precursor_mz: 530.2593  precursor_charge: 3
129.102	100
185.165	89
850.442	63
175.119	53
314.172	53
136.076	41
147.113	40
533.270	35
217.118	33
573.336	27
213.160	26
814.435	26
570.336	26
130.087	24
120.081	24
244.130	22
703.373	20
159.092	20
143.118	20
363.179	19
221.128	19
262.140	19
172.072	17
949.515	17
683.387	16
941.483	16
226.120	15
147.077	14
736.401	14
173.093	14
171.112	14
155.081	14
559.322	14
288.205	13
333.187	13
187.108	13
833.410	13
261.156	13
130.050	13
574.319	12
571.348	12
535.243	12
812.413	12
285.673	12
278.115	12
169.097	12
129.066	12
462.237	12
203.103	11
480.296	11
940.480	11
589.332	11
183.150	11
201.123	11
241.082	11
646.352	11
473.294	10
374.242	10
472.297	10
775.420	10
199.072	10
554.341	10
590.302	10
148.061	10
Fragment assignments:
- 175.12: y(1) +R
- 288.21: y(2) +I
- 559.32: y(5) +PSS
- 646.35: y(6) +S
- 814.44: y(8) +PA
- 159.09: imm(W)
Likeliest peptide: EDWESKPASPSSIR (highly likely, 90%)
Modified residues: none; Elemental formula: C68H105N19O25; Monoisotopic mass: 1587.7529 Da; Precursor error: +2.0 ppm; Backbone bonds with an ion: 5 of 13; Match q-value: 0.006; Observed mass: 1587.756 Da

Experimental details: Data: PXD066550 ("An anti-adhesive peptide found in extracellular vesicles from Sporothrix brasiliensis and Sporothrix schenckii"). Sample: Sporothrix sp. The proteins had been digested by trypsin. The peptide ions were fragmented by HCD; the mass spectrometer was Orbitrap Exploris 480.